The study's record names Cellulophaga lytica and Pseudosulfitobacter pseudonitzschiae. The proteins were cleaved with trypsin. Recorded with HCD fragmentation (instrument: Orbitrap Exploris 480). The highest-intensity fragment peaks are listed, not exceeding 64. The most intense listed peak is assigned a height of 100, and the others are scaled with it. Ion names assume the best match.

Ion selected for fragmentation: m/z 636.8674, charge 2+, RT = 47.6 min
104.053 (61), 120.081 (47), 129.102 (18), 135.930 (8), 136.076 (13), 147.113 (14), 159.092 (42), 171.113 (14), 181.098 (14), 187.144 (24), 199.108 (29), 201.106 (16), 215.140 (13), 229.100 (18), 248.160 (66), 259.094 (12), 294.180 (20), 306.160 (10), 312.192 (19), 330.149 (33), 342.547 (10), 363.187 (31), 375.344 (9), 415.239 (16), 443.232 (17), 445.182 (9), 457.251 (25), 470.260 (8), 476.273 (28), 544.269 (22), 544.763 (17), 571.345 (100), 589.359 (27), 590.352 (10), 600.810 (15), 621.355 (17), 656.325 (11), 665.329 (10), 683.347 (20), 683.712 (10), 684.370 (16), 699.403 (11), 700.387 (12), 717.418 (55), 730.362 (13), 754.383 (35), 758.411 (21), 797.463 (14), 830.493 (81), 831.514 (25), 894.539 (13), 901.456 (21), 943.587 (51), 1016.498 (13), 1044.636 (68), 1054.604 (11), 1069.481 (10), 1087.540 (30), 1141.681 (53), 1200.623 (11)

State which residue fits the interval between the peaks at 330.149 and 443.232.
For a gap of 113.083, the match is leucine or isoleucine (L/I), with residue mass 113.084.

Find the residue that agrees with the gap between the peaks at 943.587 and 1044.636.
Spacing 101.049 -> threonine (T), residue mass 101.048.

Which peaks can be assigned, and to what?
m/z 147.113: y1 +K
m/z 248.160: y2 +T
m/z 363.187: y3 +D
m/z 476.273: y4 +L
m/z 589.359: y5 +I
m/z 717.418: y6 +Q
m/z 830.493: y7 +L
m/z 943.587: y8 +L
m/z 1044.636: y9 +T
m/z 1141.681: y10 +P
m/z 571.345: y10^2
m/z 229.100: b2 +MP
m/z 330.149: b3 +T
m/z 443.232: b4 +L
m/z 684.370: b6 +LQ
m/z 797.463: b7 +I
m/z 129.102: y1-18
m/z 699.403: y6-18
m/z 700.387: y6-17
m/z 201.106: a2
m/z 415.239: a4
m/z 171.113: PT-28 internal
m/z 181.098: PT-18 internal
m/z 187.144: TL-28 internal
m/z 199.108: PT internal
m/z 215.140: TL internal
m/z 294.180: PTL-18 internal
m/z 312.192: PTL internal
m/z 470.260: QILD internal
m/z 104.053: immonium M

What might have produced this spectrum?
  MPTLLQILDTK, very strong, 99%
Another precursor seems to contribute: SVRNPEAFWEEIAEEHFLWR [z=4] - b4 457.251, y4 621.355, b6 683.347, b7 754.383, y5 758.411, b8 901.456, y7 1016.498, y9 1200.623